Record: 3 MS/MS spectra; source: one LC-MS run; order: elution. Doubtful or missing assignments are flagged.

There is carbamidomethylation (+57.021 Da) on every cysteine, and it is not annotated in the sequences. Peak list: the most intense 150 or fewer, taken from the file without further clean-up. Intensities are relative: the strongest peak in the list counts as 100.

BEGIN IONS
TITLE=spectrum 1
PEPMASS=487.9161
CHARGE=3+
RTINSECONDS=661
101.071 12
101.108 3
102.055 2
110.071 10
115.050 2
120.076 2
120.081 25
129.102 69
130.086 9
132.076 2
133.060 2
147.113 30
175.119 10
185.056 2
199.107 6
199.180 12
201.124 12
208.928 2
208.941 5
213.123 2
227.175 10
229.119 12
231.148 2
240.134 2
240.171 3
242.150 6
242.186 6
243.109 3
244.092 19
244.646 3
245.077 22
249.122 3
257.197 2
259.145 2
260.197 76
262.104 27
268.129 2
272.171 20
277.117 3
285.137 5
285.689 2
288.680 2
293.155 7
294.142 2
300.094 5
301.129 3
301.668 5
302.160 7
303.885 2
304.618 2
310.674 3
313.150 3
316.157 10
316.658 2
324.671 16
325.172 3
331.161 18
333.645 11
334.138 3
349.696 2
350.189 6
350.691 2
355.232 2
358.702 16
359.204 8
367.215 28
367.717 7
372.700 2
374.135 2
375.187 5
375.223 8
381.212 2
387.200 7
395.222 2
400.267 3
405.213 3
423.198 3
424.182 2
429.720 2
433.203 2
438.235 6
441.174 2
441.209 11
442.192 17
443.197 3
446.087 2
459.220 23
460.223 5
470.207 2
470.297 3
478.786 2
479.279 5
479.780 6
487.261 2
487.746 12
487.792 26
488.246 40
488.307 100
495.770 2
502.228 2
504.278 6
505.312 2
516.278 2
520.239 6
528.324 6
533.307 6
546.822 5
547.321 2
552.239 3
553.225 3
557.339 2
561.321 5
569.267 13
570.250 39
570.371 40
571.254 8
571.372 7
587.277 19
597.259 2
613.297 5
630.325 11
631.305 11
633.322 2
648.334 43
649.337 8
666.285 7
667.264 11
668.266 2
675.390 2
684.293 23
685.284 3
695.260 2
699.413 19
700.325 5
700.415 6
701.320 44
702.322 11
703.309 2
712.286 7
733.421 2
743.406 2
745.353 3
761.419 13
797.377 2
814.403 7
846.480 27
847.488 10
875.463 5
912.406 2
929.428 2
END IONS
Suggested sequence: KKEFDINQQN(-nh3)SK
Estimated probability: 60%
Precursor neutral mass: 1460.726 Da
Assignments: 129.102 b2 2+ | 701.320 y6 | 648.334 b5 | 570.250 y5-NH3 | 147.113 y1 | 120.081 imm(F) | 459.220 y4 | 684.293 y6-NH3 | 587.277 y5 | 331.161 y3 | 442.192 y4-NH3 | 324.671 b5 2+ | 761.419 b6 | 569.267 y5-H2O | 201.124 internal-DI-CO | 101.071 imm(Q) | 229.119 internal-DI | 702.322 y6 13C | 631.305 b5-NH3 | 441.209 y4-H2O | 630.325 b5-H2O | 316.157 b5-NH3 2+ | 130.086 y1-NH3 | 571.254 y5-NH3 13C | 649.337 b5 13C | 387.200 internal-KEF-H2O | 814.403 y7 | 520.239 internal-KEFD | 533.307 b4 | 438.235 b7 2+ | 285.137 y5-H2O 2+ | 875.463 b7 | 460.223 y4 13C | 405.213 internal-KEF | 243.109 internal-NQ | 249.122 internal-EF-CO | 240.171 b2-NH3 | 277.117 internal-EF | 101.108 a1 | 325.172 b5 2+ 13C | 443.197 y4-NH3 13C | 313.150 y3-H2O | 441.174 internal-QQN(-nh3)S | 429.720 b7-NH3 2+ | 797.377 y7-NH3 | 516.278 b4-NH3 | 743.406 b6-H2O | 505.312 a4 | 257.197 b2 | 316.658 b5-NH3 2+ 13C | 381.212 b6 2+ | 733.421 a6 | 929.428 y8 | 912.406 y8-NH3 | 294.142 y5 2+ | 102.055 imm(E) | 185.056 internal-N(-nh3)S | 372.700 b6-NH3 2+

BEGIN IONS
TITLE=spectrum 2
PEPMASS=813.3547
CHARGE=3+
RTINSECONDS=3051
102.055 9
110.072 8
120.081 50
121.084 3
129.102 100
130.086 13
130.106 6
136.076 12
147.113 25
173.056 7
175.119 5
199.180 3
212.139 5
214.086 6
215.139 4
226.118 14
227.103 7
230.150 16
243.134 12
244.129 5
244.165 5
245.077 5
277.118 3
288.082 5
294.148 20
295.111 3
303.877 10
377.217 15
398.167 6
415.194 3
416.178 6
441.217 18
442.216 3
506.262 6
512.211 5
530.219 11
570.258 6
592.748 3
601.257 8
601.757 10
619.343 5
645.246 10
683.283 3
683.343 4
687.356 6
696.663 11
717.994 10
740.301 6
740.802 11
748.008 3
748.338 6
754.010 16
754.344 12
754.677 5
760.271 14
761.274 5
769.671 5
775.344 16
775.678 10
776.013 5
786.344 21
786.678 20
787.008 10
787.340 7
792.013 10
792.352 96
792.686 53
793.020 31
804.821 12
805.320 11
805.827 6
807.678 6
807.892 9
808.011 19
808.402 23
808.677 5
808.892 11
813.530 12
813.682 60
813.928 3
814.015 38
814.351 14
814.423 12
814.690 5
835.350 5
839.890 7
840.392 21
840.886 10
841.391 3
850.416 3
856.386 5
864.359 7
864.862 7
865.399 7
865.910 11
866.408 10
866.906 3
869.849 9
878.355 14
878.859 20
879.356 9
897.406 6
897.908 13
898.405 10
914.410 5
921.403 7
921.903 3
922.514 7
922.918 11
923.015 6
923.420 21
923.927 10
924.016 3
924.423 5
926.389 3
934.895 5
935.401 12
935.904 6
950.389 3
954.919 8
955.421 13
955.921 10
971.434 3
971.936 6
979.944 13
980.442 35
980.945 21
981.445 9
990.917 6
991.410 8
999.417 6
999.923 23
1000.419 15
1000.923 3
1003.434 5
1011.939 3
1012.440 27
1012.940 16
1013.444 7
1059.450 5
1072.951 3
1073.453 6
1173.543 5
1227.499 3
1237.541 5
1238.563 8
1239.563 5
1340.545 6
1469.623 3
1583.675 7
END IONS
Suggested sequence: DGDKNN(deam)DGRIDYDEFLEFM(ox)K
Estimated probability: 99%
Explained intensity: 40%
Protein: Troponin C, slow skeletal and cardiac muscles (TNNC1, P63316)
Precursor neutral mass: 2437.042 Da
Assignments: 129.102 y1-H2O | 120.081 imm(F) | 147.113 y1 | 923.420 y15-CH4SO 2+ 13C | 294.148 y2 | 878.859 b15 2+ 13C | 441.217 y3 | 230.150 y2-CH4SO | 377.217 y3-CH4SO | 878.355 b15 2+ | 760.271 b7 | 130.086 y1-NH3 | 955.421 y15 2+ 13C | 979.944 y16-CH4SO 2+ | 804.821 b14 2+ | 136.076 imm(Y) | 935.401 b16 2+ 13C | 922.918 y15-CH4SO 2+ | 805.320 b14 2+ 13C | 740.802 b13 2+ 13C | 530.219 b5 | 645.246 b6 | 601.757 b11 2+ 13C | 955.921 y15 2+ 13C2 | 923.927 y15-CH4SO 2+ 13C2 | 807.892 y13-CH4SO 2+ | 879.356 b15 2+ 13C2 | 869.849 b15-NH3 2+ | 102.055 imm(E) | 601.257 b11 2+ | 954.919 y15 2+ | 173.056 b2 | 839.890 y13 2+ | 570.258 y4 | 740.301 b13 2+ | 805.827 b14 2+ 13C2 | 416.178 b4 | 999.417 b17 2+ | 130.106 y1-H2O 13C | 935.904 b16 2+ 13C2 | 897.406 y14 2+ | 506.262 y4-CH4SO | 1073.453 b18 2+ 13C | 398.167 b4-H2O | 807.678 parent-NH3 3+ | 1003.434 y16-NH3 2+ | 934.895 b16 2+ | 761.274 b7 13C | 924.423 y15-CH4SO 2+ 13C3 | 288.082 b3 | 512.211 b5-H2O | 1237.541 y9 | 1173.543 y9-CH4SO | 619.343 y5-CH4SO | 683.343 y5 | 1011.939 y16 2+ | 442.216 y3 13C | 277.118 y2-NH3 | 926.389 b16-NH3 2+ | 415.194 internal-GDKN | 592.748 b11-NH3 2+ | 121.084 imm(F) 13C | 1072.951 b18 2+

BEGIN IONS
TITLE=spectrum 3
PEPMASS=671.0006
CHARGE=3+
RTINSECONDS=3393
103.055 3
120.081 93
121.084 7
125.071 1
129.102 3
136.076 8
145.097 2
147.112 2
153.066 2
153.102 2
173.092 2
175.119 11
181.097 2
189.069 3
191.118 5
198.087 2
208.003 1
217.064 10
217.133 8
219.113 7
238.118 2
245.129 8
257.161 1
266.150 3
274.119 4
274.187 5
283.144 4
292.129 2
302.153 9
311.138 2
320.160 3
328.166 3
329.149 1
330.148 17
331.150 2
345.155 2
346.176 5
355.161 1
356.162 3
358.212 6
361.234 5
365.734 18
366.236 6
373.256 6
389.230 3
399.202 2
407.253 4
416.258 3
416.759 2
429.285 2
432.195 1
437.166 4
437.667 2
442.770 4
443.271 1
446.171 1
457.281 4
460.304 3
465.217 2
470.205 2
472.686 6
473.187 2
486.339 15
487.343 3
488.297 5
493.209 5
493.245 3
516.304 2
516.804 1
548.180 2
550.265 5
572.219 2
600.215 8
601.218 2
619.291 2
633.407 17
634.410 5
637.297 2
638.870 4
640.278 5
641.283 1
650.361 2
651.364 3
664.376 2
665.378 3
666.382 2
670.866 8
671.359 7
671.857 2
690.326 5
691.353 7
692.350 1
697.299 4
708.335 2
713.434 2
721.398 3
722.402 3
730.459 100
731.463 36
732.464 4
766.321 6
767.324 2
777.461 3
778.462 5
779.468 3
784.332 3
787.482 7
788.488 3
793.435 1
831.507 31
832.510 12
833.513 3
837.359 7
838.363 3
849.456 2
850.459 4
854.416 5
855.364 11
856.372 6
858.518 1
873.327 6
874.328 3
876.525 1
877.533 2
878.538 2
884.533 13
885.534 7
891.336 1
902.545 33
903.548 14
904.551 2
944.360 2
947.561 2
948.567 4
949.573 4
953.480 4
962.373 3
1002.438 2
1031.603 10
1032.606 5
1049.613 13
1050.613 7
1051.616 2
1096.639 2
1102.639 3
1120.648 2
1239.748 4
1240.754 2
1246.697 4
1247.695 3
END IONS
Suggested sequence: M(diox)CLYFGSAFATPFLVVR
Estimated probability: 85%
Explained intensity: 67%
Protein: Cytochrome c oxidase subunit 7C, mitochondrial (COX7C, P15954)
Precursor neutral mass: 2009.980 Da
Assignments: 730.459 y6 | 120.081 imm(F) | 731.463 y6 13C | 902.545 y8 | 831.507 y7 | 365.734 y6 2+ | 633.407 y5 | 486.339 y4 | 903.548 y8 13C | 884.533 y8-H2O | 1049.613 y9 | 832.510 y7 13C | 175.119 y1 | 1031.603 y9-H2O | 217.133 internal-PF-CO | 245.129 internal-PF | 600.215 b4 | 136.076 imm(Y) | 121.084 imm(F) 13C | 1050.613 y9 13C | 219.113 internal-AF | 885.534 y8-H2O 13C | 373.256 y3 | 358.212 internal-PFL | 366.236 y6 2+ 13C | 873.327 b7-H2O | 1032.606 y9-H2O 13C | 191.118 internal-AF-CO | 346.176 internal-TPF | 274.187 y2 | 634.410 y5 13C | 1246.697 y12-H2O | 407.253 y7-H2O 2+ | 732.464 y6 13C2 | 274.119 internal-FGS-H2O | 442.770 y8-H2O 2+ | 457.281 internal-PFLV | 283.144 internal-YF-CO | 416.258 y7 2+ | 328.166 internal-TPF-H2O | 1102.639 y10-H2O | 487.343 y4 13C | 833.513 y7 13C2 | 320.160 internal-FAT | 874.328 b7-H2O 13C | 962.373 b8 | 1247.695 y12-H2O 13C | 572.219 a4 | 944.360 b8-H2O | 173.092 internal-AT | 601.218 b4 13C | 713.434 y6-NH3 | 311.138 internal-YF | 416.759 y7 2+ 13C | 145.097 internal-AT-CO | 1051.616 y9 13C2 | 292.129 internal-FGS | 1120.648 y10 | 904.551 y8 13C2 | 516.304 y9-H2O 2+ | 891.336 b7 | 516.804 y9-H2O 2+ 13C | 443.271 y8-H2O 2+ 13C | 257.161 y2-NH3

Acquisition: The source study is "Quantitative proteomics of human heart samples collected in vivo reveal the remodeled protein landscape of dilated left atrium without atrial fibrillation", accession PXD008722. The specimen is from Homo sapiens. Sample details: material: right atrium biopsy; clinical group: mitral valve regurgitation; fraction: 7. Protease: trypsin. Instrument and fragmentation method: Q Exactive, HCD.